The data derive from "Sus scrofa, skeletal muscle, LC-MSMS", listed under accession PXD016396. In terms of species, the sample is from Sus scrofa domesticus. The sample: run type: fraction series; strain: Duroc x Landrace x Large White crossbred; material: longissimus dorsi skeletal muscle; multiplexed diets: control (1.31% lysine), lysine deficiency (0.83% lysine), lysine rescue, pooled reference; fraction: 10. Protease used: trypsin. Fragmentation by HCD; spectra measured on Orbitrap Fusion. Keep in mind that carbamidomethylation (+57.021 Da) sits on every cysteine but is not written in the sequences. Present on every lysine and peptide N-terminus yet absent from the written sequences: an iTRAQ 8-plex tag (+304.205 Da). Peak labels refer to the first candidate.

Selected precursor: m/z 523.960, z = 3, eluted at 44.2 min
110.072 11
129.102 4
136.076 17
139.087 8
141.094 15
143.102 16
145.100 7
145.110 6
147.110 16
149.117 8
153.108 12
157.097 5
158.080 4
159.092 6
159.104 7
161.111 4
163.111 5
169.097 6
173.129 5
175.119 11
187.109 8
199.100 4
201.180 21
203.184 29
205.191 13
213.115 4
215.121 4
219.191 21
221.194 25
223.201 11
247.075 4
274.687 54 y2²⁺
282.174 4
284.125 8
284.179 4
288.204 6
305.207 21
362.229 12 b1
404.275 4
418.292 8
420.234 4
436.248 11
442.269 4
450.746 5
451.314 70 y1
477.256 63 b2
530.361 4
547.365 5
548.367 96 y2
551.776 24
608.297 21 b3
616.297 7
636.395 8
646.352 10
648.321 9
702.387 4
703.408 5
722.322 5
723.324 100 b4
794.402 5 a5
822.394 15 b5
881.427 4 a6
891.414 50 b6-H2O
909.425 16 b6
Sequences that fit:
1. GDMDVSLPK (confident)
Mods: only the fixed ones | Elemental formula: C54[13C]14H116N16[15N]2O21S | Calculated mass: 1568.8694 Da | Explained intensity: 52% | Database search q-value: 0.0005 | Stretches of unproven order: none